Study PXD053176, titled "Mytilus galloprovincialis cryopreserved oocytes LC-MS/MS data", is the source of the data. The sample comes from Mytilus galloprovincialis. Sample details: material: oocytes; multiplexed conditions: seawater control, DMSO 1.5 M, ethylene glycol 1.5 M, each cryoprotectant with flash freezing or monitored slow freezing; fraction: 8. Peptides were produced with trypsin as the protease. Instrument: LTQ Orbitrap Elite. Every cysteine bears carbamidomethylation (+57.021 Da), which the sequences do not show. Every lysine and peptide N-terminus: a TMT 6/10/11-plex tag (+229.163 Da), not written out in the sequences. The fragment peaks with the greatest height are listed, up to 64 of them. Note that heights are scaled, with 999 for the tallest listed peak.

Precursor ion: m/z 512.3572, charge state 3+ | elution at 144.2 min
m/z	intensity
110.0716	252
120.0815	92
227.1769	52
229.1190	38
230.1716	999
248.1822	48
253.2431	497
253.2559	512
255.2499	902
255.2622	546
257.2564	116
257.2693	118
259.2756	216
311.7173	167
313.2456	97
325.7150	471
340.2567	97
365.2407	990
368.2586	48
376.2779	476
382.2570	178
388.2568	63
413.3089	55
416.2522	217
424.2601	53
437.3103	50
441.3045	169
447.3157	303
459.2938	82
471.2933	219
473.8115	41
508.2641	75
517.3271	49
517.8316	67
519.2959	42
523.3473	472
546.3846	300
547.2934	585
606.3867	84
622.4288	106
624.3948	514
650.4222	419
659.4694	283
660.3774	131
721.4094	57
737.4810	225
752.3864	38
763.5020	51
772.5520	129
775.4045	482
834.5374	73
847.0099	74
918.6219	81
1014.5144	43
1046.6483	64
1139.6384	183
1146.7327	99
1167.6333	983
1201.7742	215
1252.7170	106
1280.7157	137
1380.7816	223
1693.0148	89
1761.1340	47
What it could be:
  LLGHLLLVAK (confidence 99%)
Mods: only the fixed ones
Molecular formula: C68[13C]8H133N15[15N]2O15
Theoretical neutral mass: 1534.0376 Da
Precursor mass error: +7.9 ppm
Bonds covered: 6 of 9
Precursor neutral mass: 1534.050 Da
Order not shown by the fragments: L1-H4
Identified fragments:
y1 376.2779
y2 447.3157
y3 546.3846
y4 659.4694
y5 772.5520
b4 650.4222
b4++ 325.7150
b5 763.5020
b5++ 382.2570
a4 622.4288
immonium H 110.0716
whole tag 230.1716